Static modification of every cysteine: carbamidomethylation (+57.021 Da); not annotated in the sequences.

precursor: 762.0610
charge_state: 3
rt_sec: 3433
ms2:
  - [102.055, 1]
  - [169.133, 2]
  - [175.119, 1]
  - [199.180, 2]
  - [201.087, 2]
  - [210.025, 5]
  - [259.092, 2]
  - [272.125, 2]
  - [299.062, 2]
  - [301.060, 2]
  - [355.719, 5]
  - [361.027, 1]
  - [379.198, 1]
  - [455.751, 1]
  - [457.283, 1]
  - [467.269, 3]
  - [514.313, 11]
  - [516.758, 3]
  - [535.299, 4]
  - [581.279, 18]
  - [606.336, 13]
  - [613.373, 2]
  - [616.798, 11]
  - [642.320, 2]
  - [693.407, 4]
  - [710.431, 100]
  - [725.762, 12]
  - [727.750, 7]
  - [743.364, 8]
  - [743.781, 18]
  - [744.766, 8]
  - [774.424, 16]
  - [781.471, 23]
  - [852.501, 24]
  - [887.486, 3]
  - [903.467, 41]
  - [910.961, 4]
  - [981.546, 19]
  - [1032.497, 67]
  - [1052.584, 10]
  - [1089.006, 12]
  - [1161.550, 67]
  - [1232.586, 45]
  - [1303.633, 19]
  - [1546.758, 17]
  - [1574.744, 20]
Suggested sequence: (pyro)-QAPVRAPAEEEAAEAAPVGGRPK (0.99)
Modified residues: cyclisation to pyroglutamate on the N-terminus
Chemical formula: C98H158N30O33
Precursor error: +0.2 ppm
Intensity explained: 76%
Backbone bonds with an ion: 15 of 22
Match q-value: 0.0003
From protein: Seipin (CHLRE_17g723850v5, A0A2K3CQH2)
Position in protein: 443-465
Protein's organism: Chlamydomonas reinhardtii
Measured neutral mass: 2283.161 Da
Stretches of unproven order: Q1-V4, P7-A8, G20-K23
Fragment ions:
  102.06 Imm-E
  201.09 internal AE
  259.09 internal EE
  272.13 internal EAA
  355.72 y7++
  379.20 b4
  457.28 y4
  467.27 internal PVGGR
  514.31 y5
  516.76 b10++
  535.30 b5
  581.28 b11++
  606.34 b6
  613.37 y6
  616.80 b12++
  693.41 y7-NH3
  710.43 y7
  774.42 b8
  781.47 y8
  852.50 y9
  903.47 b9
  981.55 y10
  1052.58 y11
  1161.55 b11
  1232.59 b12
  1303.63 b13
  1546.76 a16
  1574.74 b16

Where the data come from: Taxon: Chlamydomonas reinhardtii. Lipid droplets isolated by sucrose gradient flotation from French-press lysed N-starved cells, detergent and salt washed, trypsin digested, nanoLC-MS/MS on Q Exactive HF, label-free. Experimental condition: material: isolated lipid droplets; treatment: nitrogen starvation; genotype: wild type. The sample was digested using trypsin. Instrument used: Q Exactive HF.